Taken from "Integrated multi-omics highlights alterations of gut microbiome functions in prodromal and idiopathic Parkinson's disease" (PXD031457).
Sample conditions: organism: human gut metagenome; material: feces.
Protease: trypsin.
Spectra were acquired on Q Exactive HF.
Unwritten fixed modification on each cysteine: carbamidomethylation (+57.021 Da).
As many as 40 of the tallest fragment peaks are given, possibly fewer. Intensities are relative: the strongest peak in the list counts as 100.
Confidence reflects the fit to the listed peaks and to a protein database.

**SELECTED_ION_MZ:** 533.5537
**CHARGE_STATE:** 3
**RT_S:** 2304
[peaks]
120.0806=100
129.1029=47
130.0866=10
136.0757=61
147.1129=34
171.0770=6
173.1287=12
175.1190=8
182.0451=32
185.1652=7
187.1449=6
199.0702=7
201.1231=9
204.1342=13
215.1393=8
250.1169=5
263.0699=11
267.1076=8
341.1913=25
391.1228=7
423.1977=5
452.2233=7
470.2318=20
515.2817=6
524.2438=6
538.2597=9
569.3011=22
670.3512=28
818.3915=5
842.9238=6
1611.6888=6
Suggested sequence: DM[Oxidation]QDM[Oxidation]EFTVEHGK
Probability correct: 0.99
Calculated monoisotopic mass: 1597.6389 Da
Matched intensity: 68%
Bonds covered: 8 of 12
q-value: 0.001
Order not fixed by the main ion series: D1-M2, D4-F7
Assignments:
y1	147.1129
y2	204.1342
y3	341.1913
y4	470.2318
y5	569.3011
y6	670.3512
b2	263.0699
b3	391.1228
y1-H2O	129.1029
y1-NH3	130.0866
y4-H2O	452.2233
b2-CH4SO	199.0702
internal TV-CO	173.1287
internal TV	201.1231
internal EH	267.1076
internal VEHG	423.1977
imm(F)	120.0806